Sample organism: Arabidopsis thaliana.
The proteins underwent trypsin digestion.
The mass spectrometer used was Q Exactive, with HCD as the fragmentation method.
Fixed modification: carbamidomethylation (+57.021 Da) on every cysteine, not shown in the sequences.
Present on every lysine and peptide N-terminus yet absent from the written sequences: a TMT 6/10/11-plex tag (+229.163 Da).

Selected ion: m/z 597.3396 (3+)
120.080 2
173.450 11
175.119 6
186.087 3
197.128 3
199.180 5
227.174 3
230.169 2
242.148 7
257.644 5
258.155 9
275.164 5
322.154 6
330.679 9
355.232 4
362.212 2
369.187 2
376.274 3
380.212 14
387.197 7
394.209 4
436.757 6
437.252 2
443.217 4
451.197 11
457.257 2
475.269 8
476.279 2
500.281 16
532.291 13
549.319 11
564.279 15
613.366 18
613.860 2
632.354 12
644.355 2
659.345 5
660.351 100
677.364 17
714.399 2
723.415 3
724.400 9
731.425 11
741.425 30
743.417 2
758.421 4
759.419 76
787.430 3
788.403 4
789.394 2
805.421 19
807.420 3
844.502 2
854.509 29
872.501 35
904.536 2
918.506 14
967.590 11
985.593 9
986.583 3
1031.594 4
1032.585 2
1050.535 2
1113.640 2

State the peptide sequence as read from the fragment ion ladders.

The precursor, m/z 597.3396 with charge state 3+, has neutral mass 1788.997 Da.

Series: y; read from: C-terminus; start: water plus a proton (19.018):
y1 175.119: +156.101 = R
y2 322.154: +147.035 = M(+15.99)
y3 451.197: +129.043 = E
y4 564.279: +113.082 = L/I
y5 677.364: +113.085 = L/I
y6 805.421: +128.057 = Q
y7 918.506: +113.085 = L/I
y8 1031.594: +113.088 = L/I
MH+ exceeds the last y ion by 758.41, corresponding to a gap, not read here

b ions: N-terminus first, starting mass one proton (1.007):
b? 475.269: +474.262 = possibly M + N, after taking off the terminal +229.16 (order not shown)
b? 532.291: +57.022 = G
b? 660.351: +128.060 = Q
b? 759.419: +99.068 = V
b? 872.501: +113.082 = L/I
b? 985.593: +113.092 = L/I
b? 1113.640: +128.047 = Q

These singly charged ions give only part of the sequence: [474.262 Da]GQVLLQLLEM[Oxidation]R. Leu and Ile weigh the same, so both are written L.

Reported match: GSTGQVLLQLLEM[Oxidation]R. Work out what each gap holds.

474.262: [TMT6plex]-GST, 474.264 by calculation
Whole peptide: calculated 1788.997 Da, measured 1788.997.

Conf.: secure
Ion assignments:
| m/z | ion |
|---|---|
| 175.119 | y1 |
| 322.154 | y2 |
| 451.197 | y3 |
| 564.279 | y4 |
| 677.364 | y5 |
| 805.421 | y6 |
| 918.506 | y7 |
| 1031.594 | y8 |
| 475.269 | b3 |
| 532.291 | b4 |
| 660.351 | b5 |
| 759.419 | b6 |
| 872.501 | b7 |
| 985.593 | b8 |
| 1113.640 | b9 |
| 258.155 | y2-CH4SO |
| 387.197 | y3-CH4SO |
| 500.281 | y4-CH4SO |
| 613.366 | y5-CH4SO |
| 741.425 | y6-CH4SO |
| 788.403 | y6-NH3 |
| 394.209 | y6-H2O 2+ |
| 854.509 | y7-CH4SO |
| 967.590 | y8-CH4SO |
| 457.257 | b3-H2O |
| 632.354 | a5 |
| 731.425 | a6 |
| 844.502 | a7 |
| 186.087 | int(GQ) |
| 199.180 | int(LL-CO) |
| 227.174 | int(LL) |
| 242.148 | int(LQ) |
| 355.232 | int(LLQ) |
| 230.169 | tag ion |